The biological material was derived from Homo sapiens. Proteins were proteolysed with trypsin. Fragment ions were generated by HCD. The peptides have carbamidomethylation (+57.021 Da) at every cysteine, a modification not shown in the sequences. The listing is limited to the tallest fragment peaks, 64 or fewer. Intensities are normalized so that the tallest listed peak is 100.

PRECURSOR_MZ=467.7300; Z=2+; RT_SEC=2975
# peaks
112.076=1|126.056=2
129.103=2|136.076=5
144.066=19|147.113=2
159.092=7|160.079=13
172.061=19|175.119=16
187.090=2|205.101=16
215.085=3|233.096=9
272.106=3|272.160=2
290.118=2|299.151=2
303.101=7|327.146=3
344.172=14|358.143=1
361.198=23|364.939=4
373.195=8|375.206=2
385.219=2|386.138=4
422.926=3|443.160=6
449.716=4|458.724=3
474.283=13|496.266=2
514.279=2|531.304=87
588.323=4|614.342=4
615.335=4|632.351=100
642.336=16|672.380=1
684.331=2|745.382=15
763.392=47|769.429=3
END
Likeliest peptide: [Acetyl]-EMTGIWR, possible / [Acetyl]-EMTGLWR, possible
Neutral mass: 933.445 Da
Peak identities for the leading candidate:
a1: 144.07
imm. W: 159.09
b1: 172.06
y1: 175.12
internal-MT-CO: 205.10
internal-MT-H2O: 215.09
internal-MT: 233.10
internal-MTG-H2O: 272.11
internal-TGI: 272.16
internal-MTG: 290.12
b2: 303.10
y2-NH3: 344.17
y2: 361.20
y6-H2O²⁺: 373.20
b3-H2O: 386.14
b4-H2O: 443.16
precursor-H2O²⁺: 458.72
y3: 474.28
y4-NH3: 514.28
y4: 531.30
y5-H2O: 614.34
y5: 632.35
y6-H2O: 745.38
y6: 763.39